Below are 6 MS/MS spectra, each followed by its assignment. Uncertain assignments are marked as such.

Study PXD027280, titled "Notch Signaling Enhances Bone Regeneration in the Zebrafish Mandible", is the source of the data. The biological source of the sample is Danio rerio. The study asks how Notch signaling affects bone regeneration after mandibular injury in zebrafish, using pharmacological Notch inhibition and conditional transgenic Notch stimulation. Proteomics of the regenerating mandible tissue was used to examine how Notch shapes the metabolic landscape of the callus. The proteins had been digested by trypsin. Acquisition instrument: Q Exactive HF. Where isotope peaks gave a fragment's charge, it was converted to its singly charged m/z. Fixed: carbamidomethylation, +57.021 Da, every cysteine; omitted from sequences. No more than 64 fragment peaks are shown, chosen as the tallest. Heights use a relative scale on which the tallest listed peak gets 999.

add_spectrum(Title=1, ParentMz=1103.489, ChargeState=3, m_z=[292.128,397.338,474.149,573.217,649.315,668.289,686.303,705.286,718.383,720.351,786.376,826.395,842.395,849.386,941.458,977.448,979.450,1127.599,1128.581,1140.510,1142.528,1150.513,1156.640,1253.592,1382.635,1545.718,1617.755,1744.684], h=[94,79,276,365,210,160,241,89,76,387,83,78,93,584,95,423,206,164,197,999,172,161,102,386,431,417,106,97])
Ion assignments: 292.13 is internal-YQ; 474.15 is b(5); 573.22 is b(6); 649.32 is y(5); 668.29 is b(7)-H2O; 686.30 is b(7); 720.35 is y(6); 842.40 is b(9); 849.39 is y(7); 941.46 is b(10); 977.45 is y(8); 1140.51 is y(9); 1253.59 is y(10); 1382.64 is y(11); 1545.72 is y(12)
Best hit: DGDDAVIVGVFSSDEDAAYEIYQEACNSLR (high)
Intensity explained: 76%; Taxon: Danio rerio

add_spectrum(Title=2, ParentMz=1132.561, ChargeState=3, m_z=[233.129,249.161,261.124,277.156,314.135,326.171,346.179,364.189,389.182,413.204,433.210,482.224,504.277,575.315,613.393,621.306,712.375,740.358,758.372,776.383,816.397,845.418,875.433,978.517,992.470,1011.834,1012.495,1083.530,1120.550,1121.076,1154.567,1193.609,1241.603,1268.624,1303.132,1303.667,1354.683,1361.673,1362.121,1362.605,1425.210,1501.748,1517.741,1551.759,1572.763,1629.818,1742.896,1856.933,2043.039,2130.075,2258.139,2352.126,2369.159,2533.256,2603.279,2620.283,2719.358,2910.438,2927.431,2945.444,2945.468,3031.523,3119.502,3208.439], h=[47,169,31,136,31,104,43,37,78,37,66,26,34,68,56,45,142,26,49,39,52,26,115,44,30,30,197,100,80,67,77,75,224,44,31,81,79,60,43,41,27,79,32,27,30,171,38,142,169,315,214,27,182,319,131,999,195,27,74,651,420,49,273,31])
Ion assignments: 249.16 is a(2); 277.16 is b(2); 314.14 is internal-SPE; 326.17 is internal-PEV; 346.18 is b(3)-H2O; 364.19 is b(3); 413.20 is internal-SPEV; 433.21 is b(4)-H2O; 504.28 is y(4); 575.32 is y(5); 621.31 is y(11)++; 712.38 is y(6); 758.37 is b(7)-H2O; 776.38 is b(7); 875.43 is y(7); 978.52 is y(18)++; 992.47 is b(9)-H2O; 1012.50 is y(8); 1083.53 is y(9); 1154.57 is y(10); 1193.61 is y(22)++; 1241.60 is y(11); 1354.68 is y(12); 1501.75 is y(13); 1551.76 is y(29)-NH3++; 1629.82 is y(15); 1742.90 is y(16); 1856.93 is y(17); 2043.04 is y(19); 2130.08 is y(20); 2258.14 is y(21); 2369.16 is y(22)-NH3; 2533.26 is y(23); 2603.28 is y(24)-NH3; 2620.28 is y(24); 2719.36 is y(25); 2927.43 is y(27)-H2O; 2945.44 is y(27); 3119.50 is y(29)
Best hit: LYSSPEVSFQQSSVNLGAFISAAHYHASIER (very high)
Intensity explained: 80%; Taxon: Danio rerio

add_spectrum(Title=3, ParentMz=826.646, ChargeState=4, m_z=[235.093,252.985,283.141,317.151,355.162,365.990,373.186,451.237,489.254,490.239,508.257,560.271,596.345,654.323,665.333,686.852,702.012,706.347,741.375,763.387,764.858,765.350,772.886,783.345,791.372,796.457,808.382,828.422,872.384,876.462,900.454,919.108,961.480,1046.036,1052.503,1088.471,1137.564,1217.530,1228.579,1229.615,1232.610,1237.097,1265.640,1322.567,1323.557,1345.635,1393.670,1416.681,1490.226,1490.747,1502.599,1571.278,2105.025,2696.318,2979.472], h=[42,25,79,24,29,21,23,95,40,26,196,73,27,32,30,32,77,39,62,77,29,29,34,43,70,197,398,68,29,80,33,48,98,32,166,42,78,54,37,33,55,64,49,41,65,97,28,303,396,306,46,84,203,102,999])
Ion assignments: nothing assigned
Best hit: not identified

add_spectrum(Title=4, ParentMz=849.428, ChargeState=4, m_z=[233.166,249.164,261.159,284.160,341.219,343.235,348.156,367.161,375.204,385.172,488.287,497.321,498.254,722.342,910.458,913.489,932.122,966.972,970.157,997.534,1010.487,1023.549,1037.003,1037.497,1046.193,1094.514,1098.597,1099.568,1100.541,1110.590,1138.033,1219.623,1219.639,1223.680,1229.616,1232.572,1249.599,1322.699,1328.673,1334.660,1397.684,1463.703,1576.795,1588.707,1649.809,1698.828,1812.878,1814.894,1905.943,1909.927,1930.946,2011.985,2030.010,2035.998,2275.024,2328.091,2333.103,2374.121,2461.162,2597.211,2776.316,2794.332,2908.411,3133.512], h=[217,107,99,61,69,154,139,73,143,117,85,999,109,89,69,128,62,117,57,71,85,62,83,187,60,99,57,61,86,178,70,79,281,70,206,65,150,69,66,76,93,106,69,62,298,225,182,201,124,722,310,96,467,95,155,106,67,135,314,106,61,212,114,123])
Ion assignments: 233.17 is a(2); 261.16 is b(2); 341.22 is internal-NLL; 348.16 is internal-PYS; 375.20 is b(3); 488.29 is b(4); 932.12 is y(24)+++; 1037.00 is y(17)++; 1037.50 is y(17)++ 13C; 1094.51 is y(18)++; 1138.03 is y(19)++; 1219.64 is y(10); 1322.70 is b(12); 1334.66 is y(11); 1397.68 is y(24)++; 1463.70 is y(12); 1649.81 is y(14); 1812.88 is y(15); 1814.89 is b(16)-H2O; 1909.93 is y(16); 2275.02 is y(19); 2374.12 is y(20); 2461.16 is y(21); 2776.32 is y(24)-H2O; 2794.33 is y(24)
Best hit: IFNLLPVHSVSDYPYSVEDGQACLYVRPR (very high)
Intensity explained: 44%; Taxon: Danio rerio

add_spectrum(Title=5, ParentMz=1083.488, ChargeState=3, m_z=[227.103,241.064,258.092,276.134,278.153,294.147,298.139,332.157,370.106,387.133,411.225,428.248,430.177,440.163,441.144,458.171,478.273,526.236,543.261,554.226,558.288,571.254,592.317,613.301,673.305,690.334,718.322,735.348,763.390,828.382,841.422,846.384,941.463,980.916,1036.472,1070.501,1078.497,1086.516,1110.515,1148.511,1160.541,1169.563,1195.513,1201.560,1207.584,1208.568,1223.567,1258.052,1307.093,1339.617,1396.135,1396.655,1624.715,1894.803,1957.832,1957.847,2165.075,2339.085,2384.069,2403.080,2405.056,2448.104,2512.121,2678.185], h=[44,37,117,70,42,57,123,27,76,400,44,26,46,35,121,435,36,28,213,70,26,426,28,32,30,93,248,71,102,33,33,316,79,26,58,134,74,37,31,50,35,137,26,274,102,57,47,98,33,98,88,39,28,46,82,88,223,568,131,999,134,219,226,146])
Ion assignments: nothing assigned
Best hit: unknown

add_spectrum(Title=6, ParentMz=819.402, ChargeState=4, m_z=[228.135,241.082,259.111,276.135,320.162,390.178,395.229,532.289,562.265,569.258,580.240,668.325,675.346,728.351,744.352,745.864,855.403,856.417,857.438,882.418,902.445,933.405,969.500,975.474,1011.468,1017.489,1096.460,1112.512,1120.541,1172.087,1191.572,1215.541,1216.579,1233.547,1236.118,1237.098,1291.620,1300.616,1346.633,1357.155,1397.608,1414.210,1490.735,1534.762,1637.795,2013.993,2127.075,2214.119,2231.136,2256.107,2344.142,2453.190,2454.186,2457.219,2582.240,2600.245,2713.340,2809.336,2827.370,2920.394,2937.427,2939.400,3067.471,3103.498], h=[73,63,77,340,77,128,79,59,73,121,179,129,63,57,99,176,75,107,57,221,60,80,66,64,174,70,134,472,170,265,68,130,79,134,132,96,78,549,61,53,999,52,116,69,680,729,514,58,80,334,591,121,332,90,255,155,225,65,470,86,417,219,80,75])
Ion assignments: nothing assigned
Best hit: unassigned